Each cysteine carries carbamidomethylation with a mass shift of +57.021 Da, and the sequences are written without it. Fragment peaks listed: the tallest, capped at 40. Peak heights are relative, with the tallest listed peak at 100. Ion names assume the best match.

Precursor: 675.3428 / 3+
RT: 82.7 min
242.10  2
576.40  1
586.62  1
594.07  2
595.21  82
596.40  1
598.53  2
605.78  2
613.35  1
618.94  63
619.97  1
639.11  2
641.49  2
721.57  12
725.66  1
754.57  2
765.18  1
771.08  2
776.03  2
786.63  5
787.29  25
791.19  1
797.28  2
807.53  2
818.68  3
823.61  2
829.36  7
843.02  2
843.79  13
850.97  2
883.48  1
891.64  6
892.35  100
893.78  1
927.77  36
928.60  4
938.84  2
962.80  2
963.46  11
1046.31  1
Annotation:
605.78,y10++
641.49,y11++ +A
721.57,y12++ +C
787.29,y13++ +M
843.79,y14++ +I
892.35,y15++ +P
595.21,y15+++
927.77,y16++ +A
618.94,y16+++
963.46,y17++ +A
242.10,b3+ +VAA
818.68,b15++
What it could be:
1. VAAPIMCAGITCYRALKE, probability 99%
PTMs: only the fixed ones | Formula: C87H146N24O25S3 | Calculated monoisotopic mass: 2023.0053 Da | Intensity explained: 85% | Cleavages seen: 9 of 17 | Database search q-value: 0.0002 | Organism: Schizosaccharomyces pombe | Measured neutral mass: 2023.007 Da | Residues whose order the peaks leave open: G9-A15, L16-E18

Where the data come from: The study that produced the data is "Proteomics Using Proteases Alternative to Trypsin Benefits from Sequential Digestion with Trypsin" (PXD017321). Material from Schizosaccharomyces pombe OY26 was analysed. Recorded for this sample: strain: oy26; material: whole cell lysate; extract: in-gel digest with GluC. The digesting enzyme was Glu-C. Data were collected with CID fragmentation on LTQ Orbitrap Elite. Fragment masses are of low resolution, good to about 0.5 m/z.